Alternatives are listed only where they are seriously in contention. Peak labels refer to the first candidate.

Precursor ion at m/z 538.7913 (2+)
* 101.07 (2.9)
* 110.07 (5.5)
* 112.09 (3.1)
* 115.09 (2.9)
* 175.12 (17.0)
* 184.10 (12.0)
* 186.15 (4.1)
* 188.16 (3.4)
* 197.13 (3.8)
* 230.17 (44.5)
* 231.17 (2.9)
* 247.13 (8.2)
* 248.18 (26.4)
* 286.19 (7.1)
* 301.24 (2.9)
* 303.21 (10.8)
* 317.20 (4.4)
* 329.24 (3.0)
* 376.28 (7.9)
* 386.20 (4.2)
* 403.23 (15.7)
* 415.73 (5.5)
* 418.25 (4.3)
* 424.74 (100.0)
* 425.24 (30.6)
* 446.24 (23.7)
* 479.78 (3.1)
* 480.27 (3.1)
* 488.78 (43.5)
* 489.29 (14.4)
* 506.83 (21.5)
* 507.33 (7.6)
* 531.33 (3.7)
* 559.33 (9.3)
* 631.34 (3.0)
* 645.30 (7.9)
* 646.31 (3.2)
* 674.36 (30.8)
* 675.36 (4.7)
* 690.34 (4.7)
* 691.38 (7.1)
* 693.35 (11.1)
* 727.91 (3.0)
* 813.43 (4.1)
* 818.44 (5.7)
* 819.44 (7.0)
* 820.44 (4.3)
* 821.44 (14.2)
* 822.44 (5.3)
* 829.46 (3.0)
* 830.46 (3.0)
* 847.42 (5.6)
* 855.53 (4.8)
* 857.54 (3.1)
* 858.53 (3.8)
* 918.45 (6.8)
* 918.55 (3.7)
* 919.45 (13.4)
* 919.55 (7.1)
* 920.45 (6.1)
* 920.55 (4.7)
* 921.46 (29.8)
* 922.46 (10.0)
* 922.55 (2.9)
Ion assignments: {"y1": 175.12, "y4": 559.33, "b1": 317.20, "b4": 674.36, "y3-NH3": 386.20, "y3 or a2": 403.23, "b4 iso1": 675.36}
Peptide call: (tmt)-SNSRNNR
Estimated probability: 90%
Modifications: a TMT 6/10/11-plex tag on the N-terminus; Error: -0.5 ppm; Share of listed intensity explained: 13%; Cleavages seen: 4 of 6; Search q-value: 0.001; Protein's organism: Mus musculus

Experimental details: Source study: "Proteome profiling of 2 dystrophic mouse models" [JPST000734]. The origin of the sample is Mus musculus. Conditions of this sample: strain: C57BL/6 background; material: tibialis anterior muscle; health: mixed: healthy and Duchenne muscular dystrophy models; time: 16 weeks of age; multiplexed genotypes: wild type, mdx, mdx52 (3 mice each). Enzymatic digestion was performed using trypsin. How were the spectra acquired? On Q Exactive, using HCD. Low-resolution MS/MS; allow 0.5 m/z on fragment masses.